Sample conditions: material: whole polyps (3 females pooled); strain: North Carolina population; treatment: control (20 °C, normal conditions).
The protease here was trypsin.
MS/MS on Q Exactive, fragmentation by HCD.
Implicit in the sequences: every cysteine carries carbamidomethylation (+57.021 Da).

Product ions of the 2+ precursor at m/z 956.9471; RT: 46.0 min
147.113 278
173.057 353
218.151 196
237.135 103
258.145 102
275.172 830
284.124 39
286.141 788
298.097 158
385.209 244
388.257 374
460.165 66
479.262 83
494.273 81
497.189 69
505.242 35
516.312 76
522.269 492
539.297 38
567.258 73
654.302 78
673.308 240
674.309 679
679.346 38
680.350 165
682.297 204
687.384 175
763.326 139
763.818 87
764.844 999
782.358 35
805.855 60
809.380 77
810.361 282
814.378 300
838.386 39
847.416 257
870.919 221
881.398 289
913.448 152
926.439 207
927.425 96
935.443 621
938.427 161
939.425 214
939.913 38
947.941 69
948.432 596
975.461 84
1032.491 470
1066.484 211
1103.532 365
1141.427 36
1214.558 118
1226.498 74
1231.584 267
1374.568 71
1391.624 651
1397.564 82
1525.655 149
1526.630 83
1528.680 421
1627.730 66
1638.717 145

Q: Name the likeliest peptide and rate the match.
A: (carb)-EIVHCQAGQCGNQIGAK (90%)

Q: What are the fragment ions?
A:
147.113,y1
173.057,b1
218.151,y2
237.135,int. VH
258.145,a2
275.172,y3
286.141,b2
298.097,int. HC
385.209,b3
388.257,y4
460.165,int. QCGN
494.273,a4
516.312,y5
522.269,b4
654.302,a5
682.297,b5
687.384,y7
763.326,b13(2+)
764.844,y14(2+)
805.855,y15-17(2+)
810.361,b6
814.378,y15(2+)
847.416,y8
870.919,y16(2+)
881.398,b7
938.427,b8
947.941,precursor-18(2+)
948.432,precursor-17(2+)
975.461,y9
1032.491,y10
1066.484,b9
1103.532,y11
1214.558,y12-17
1226.498,b10
1231.584,y12
1391.624,y13
1397.564,b12
1528.680,y14
1627.730,y15
1638.717,b14

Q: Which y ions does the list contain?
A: y1, y2, y3, y4, y5, y7, y8, y9, y10, y11, y12, y13, y14, y15 and y16.

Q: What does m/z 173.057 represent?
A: Peak at m/z 173.057, assigned b1: the first residue (E), charge 1+.

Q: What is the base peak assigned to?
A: Peak at m/z 764.844, assigned y14(2+): the last 14 residues (HCQAGQCGNQIGAK), charge 2+.

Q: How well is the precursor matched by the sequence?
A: The mass error is +6.1 ppm, as the calculated m/z is 956.9413.